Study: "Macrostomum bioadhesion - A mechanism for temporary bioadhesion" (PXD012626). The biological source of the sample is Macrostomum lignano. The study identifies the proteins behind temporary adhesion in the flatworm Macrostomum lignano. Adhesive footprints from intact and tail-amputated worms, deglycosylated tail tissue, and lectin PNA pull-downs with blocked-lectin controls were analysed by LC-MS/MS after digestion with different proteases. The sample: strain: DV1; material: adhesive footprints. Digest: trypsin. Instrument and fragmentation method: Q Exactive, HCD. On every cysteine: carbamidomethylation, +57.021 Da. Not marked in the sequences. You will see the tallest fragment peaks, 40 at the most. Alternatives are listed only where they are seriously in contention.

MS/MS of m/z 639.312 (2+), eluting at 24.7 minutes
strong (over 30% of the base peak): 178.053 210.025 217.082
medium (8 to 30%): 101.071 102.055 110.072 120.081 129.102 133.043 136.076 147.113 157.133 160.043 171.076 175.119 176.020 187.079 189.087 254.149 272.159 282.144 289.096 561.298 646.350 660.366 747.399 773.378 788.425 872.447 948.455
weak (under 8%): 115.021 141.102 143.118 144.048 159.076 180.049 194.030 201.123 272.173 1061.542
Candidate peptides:
- SELCQVTTSPR (firm, 99%)
Chemical formula: C51H88N16O20S
Bond coverage: 7 of 10
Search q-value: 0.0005
Neutral mass: 1276.609 Da
Peak labels:
| m/z | ion |
|---|---|
| 101.07 | imm. Q |
| 102.06 | imm. E |
| 133.04 | imm. C(cam) |
| 175.12 | y1 |
| 189.09 | a2 |
| 217.08 | b2 |
| 272.17 | y2 |
| 561.30 | y5 |
| 660.37 | y6 |
| 788.43 | y7 |
| 948.46 | y8 |
| 1061.54 | y9 |